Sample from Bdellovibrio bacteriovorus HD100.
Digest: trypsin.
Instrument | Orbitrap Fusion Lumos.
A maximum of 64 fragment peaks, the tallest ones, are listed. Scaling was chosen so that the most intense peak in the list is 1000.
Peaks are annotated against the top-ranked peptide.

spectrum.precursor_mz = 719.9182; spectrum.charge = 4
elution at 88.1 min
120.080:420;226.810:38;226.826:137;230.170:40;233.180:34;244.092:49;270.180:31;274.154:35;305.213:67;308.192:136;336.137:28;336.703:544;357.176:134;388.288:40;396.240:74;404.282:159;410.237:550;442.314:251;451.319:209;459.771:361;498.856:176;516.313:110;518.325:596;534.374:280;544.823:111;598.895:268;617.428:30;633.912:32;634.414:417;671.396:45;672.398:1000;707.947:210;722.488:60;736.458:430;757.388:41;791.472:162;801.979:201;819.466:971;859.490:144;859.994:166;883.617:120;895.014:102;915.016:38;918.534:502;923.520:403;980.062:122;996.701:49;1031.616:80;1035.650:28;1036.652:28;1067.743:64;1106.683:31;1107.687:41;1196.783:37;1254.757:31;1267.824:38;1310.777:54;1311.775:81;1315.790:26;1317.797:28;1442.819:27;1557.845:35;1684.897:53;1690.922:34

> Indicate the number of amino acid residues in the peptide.
19 residues long.

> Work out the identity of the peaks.
451.32 (y_1) | 883.62 (y_2) | 442.31 (y_2^2) | 996.70 (y_3) | 498.86 (y_3^2) | 1067.74 (y_4) | 534.37 (y_4^2) | 1196.78 (y_5) | 598.90 (y_5^2) | 1267.82 (y_6) | 634.41 (y_6^2) | 707.95 (y_7^2) | 736.46 (y_8^2) | 801.98 (y_9^2) | 859.49 (y_10^2) | 895.01 (y_11^2) | 923.52 (y_12^2) | 980.06 (y_13^2) | 404.28 (b_1) | 518.33 (b_2) | 672.40 (b_4) | 819.47 (b_5) | 918.53 (b_6) | 1031.62 (b_7) | 791.47 (a_5) | 244.09 (int(GAD)) | 270.18 (int(VLG)) | 336.14 (int(MGF)) | 357.18 (int(LGAD)) | 617.43 (int(AIK(+304.21))) | 120.08 (imm(F)) | 305.21 (tag ion) | 859.99 (y_10^2 isotope)

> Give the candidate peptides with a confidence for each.
(+304.21)-VNPGFVLGADMGFAEAIK(+304.21)K(+304.21)
How sure: 0.99
Also possible: -

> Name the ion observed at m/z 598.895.
That's y_5^2 at m/z 598.895, in other words the last 5 residues (EAIKK), charge 2+.